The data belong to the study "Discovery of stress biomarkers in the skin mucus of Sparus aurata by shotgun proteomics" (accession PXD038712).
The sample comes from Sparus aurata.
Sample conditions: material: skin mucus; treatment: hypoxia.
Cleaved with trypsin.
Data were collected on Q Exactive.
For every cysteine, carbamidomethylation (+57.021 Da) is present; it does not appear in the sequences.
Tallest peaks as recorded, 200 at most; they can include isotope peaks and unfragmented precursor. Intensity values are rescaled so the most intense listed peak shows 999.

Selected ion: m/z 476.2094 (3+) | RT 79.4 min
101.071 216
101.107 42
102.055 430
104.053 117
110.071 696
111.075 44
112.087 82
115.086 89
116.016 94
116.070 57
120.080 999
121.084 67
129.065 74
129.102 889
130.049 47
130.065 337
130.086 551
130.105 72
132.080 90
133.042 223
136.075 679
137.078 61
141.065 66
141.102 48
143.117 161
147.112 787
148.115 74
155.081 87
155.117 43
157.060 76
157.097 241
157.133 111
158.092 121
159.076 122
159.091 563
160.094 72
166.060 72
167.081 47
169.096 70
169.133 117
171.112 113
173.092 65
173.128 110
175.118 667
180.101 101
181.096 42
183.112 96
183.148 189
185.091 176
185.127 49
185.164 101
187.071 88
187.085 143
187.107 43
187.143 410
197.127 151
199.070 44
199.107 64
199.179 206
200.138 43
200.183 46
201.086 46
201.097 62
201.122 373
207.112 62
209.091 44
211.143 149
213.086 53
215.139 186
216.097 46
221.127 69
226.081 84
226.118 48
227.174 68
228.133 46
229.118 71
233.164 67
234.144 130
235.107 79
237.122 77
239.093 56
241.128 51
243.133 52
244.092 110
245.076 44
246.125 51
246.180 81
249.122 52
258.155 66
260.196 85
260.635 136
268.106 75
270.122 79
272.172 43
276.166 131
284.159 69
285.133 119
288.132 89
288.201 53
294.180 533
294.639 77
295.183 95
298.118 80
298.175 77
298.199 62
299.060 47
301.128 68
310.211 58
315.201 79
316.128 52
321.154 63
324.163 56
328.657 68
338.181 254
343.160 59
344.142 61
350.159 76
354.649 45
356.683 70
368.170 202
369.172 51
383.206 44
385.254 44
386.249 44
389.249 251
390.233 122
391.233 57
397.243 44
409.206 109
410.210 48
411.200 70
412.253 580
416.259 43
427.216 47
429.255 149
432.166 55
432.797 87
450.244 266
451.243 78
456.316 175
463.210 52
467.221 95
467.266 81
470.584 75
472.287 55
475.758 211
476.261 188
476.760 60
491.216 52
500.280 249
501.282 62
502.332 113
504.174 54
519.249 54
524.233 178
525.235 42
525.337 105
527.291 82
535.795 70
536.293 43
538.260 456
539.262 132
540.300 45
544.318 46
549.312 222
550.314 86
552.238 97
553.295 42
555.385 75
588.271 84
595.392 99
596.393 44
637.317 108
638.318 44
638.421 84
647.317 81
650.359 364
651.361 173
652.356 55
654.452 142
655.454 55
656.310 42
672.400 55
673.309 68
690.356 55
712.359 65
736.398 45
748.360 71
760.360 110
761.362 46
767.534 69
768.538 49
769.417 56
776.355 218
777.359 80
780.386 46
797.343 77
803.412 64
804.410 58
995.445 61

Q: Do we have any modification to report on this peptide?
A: The answer is yes: oxidation on M1.

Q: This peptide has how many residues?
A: 11 amino acid residues.

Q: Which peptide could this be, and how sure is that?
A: M[Oxidation]FHPTCLDDFK, probability 99%

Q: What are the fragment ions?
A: 147.11 y1, 294.18 y2, 409.21 y3, 524.23 y4, 637.32 y5, 797.34 y6, 995.45 y8, 432.17 b3, 129.10 y1-18, 130.09 y1-17, 368.17 b3-64, 344.14 internal LDD, 504.17 internal CLDD, 101.11 imm(K), 104.05 imm(M), 110.07 imm(H), 120.08 imm(F), 133.04 imm(C(cam)), 111.08 imm(H)+i, 121.08 imm(F)+i, 148.12 y1+i, 295.18 y2+i, 369.17 b3-64+i, 410.21 y3+i, 525.24 y4+i, 638.32 y5+i